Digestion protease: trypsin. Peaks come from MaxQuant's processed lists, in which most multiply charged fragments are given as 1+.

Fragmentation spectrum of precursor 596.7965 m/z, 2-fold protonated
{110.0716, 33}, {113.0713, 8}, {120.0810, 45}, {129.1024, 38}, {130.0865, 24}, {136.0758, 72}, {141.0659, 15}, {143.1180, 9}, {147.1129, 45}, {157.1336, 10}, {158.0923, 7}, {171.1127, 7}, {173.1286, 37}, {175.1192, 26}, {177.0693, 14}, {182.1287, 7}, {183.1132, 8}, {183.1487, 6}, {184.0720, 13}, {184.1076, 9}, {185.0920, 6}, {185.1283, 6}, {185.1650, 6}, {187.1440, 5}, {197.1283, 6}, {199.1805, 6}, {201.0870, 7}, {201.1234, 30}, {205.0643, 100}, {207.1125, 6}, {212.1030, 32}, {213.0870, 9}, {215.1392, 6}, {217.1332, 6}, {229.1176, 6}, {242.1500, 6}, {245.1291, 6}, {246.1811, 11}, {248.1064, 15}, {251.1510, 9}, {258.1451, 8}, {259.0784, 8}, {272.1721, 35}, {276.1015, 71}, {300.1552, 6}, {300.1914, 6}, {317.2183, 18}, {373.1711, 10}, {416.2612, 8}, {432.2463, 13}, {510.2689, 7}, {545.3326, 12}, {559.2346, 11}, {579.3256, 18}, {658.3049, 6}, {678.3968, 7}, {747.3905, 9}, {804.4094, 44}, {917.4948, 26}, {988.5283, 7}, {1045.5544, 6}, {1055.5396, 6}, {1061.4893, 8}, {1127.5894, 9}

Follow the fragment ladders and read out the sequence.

Precursor record: m/z 596.7965 | charge 2+ | neutral mass 1191.578 Da.

Start at 19.018 (water plus a proton) and follow the y series from the C-terminus:
y1 147.1129: +128.0951 = K
y2 246.1811: +99.0682 = V
y3 317.2183: +71.0372 = A
y4 432.2463: +115.0280 = D
y5 545.3326: +113.0863 = L/I
y7 747.3905: +202.0579 = a gap that fits A + M, or D + S (order open)
y8 804.4094: +57.0189 = G
y9 917.4948: +113.0854 = L/I
y10 988.5283: +71.0335 = A
y11 1045.5544: +57.0261 = G
End of the y ladder to MH+: 147.03 = M(+15.99)

The b-ion series, read from the N-terminus, with a start of 1.007 (one proton):
b2 205.0643: +204.0570 = a gap that fits G + M(+15.99) (order open)
b3 276.1015: +71.0372 = A

Partial sequence: M[Oxidation]GALG{202.0579}LDAVK. L stands for leucine or isoleucine, which have the same mass.

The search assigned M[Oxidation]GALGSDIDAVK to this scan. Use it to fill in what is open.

202.0579: SD, 202.059 by calculation
Total: 1191.581 Da calculated, 1191.578 Da from the precursor.

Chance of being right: 99%
Identified fragments: 147.1129 = y1 +K; 246.1811 = y2 +V; 317.2183 = y3 +A; 432.2463 = y4 +D; 545.3326 = y5 +I; 747.3905 = y7 +SD; 804.4094 = y8 +G; 917.4948 = y9 +L; 988.5283 = y10 +A; 1045.5544 = y11 +G; 205.0643 = b2 +M[Oxidation]G; 276.1015 = b3 +A; 129.1024 = y1-H2O; 130.0865 = y1-NH3; 300.1914 = y3-NH3; 141.0659 = b2-CH4SO; 212.1030 = b3-CH4SO; 177.0693 = a2; 248.1064 = a3; 242.1500 = GAL internal; 258.1451 = LGS internal; 300.1552 = IDA internal; 373.1711 = LGSD internal